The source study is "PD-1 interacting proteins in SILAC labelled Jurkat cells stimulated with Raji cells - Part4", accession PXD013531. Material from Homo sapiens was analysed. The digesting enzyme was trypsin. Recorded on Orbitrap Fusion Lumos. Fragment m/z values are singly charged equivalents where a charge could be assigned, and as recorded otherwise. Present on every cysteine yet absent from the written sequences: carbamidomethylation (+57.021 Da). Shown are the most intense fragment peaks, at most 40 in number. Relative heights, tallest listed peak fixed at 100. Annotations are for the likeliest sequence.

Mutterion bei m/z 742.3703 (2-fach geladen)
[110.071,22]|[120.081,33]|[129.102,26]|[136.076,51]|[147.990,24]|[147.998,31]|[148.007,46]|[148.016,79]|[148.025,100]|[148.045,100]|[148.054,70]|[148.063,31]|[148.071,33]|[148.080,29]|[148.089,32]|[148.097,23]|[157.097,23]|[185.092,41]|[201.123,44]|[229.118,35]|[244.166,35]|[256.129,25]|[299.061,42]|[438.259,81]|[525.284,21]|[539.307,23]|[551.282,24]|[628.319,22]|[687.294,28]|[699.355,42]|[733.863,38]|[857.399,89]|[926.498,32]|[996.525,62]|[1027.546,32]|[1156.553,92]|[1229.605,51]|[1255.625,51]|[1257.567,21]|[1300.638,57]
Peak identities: 1156.553: y9, 438.259: y3, 996.525: y8, 1255.625: y10, 201.123: a2, 733.863: precursor-NH3²⁺, 229.118: b2, 539.307: y4, 628.319: y10²⁺
Proposed peptides:
1. EVVCTENLTPWK(+8.01): 0.85
PTMs: a heavy SILAC label on K12
Theoretical neutral mass: 1482.7268 Da
Mass error: -0.5 ppm
Matched intensity: 26%
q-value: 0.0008
Protein match: GPI-anchor transamidase component PIGT (PIGT, Q969N2)
Protein's organism: Homo sapiens